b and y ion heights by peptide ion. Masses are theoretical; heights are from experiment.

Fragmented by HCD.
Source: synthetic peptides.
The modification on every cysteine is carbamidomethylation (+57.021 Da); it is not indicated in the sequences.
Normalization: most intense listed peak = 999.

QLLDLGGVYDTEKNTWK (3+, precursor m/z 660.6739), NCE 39
147.113,999 <y_1> / 242.150,352 <b_2> / 333.192,272 <y_2> / 355.234,78 <b_3> / 434.240,206 <y_3> / 453.738,87 <y_7(2+)> /
511.251,96 <y_8(2+)> / 548.283,411 <y_4> / 592.783,169 <y_9(2+)> / 676.378,410 <y_5> / 699.338,131 <y_12(2+)> / 805.420,247 <y_6> /
906.468,372 <y_7> / 1021.495,393 <y_8> / 1184.558,376 <y_9> / 1397.670,92 <y_12>

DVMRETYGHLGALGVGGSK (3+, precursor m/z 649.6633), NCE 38
147.113,235 <y_1> / 215.103,35 <b_2> / 234.145,136 <y_2> / 291.166,101 <y_3> / 348.188,380 <y_4> / 447.256,116 <y_5> /
498.285,19 <y_11(2+)> / 502.244,29 <b_4> / 504.278,272 <y_6> / 545.243,275 <b_9(2+)> / 601.785,81 <b_10(2+)> / 617.362,136 <y_7> /
630.296,280 <b_11(2+)> / 631.287,119 <b_5> / 665.814,127 <b_12(2+)> / 688.399,61 <y_8> / 722.356,43 <b_13(2+)> / 732.334,97 <b_6> /
745.420,471 <y_9> / 750.867,76 <b_14(2+)> / 858.504,159 <y_10> / 895.398,115 <b_7> / 952.419,999 <b_8> / 1089.478,102 <b_9>

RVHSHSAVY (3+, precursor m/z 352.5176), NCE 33
182.081,999 <y_1> / 309.167,461 <b_5(2+)> / 352.683,885 <b_6(2+)> / 388.202,258 <b_7(2+)> / 393.236,410 <b_3> / 480.268,420 <b_4>